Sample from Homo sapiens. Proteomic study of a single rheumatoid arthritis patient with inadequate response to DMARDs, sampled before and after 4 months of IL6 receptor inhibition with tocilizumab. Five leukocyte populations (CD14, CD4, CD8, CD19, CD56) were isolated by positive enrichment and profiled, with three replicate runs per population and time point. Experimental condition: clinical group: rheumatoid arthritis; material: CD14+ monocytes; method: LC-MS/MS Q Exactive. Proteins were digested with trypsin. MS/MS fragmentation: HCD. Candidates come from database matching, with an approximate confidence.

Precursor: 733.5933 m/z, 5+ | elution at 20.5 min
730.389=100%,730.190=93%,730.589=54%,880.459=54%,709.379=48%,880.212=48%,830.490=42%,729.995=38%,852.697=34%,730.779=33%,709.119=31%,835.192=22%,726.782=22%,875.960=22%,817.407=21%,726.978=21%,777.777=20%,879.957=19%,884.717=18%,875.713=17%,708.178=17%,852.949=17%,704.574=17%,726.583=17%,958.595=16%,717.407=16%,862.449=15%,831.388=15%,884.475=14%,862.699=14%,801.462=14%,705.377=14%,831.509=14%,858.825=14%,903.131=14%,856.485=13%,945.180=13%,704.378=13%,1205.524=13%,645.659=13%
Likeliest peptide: KQAKEMDEEDKAFKQKQKEEQKKLEELKAK picked at isotope +1 (confidence 0.55)
Precursor neutral mass: 3662.930 Da (M+1 peak)
Ion assignments: 717.407 y6, 830.490 y7, 958.595 y8, 777.777 y19(3+), 858.825 y21(3+), 831.388 b7, 645.659 b16(3+), 856.485 y14-NH3(2+), 729.995 parent-NH3(5+), 730.190 parent-NH3(5+) 13C, 730.389 parent-NH3(5+) 13C2, 730.589 parent-NH3(5+) 13C3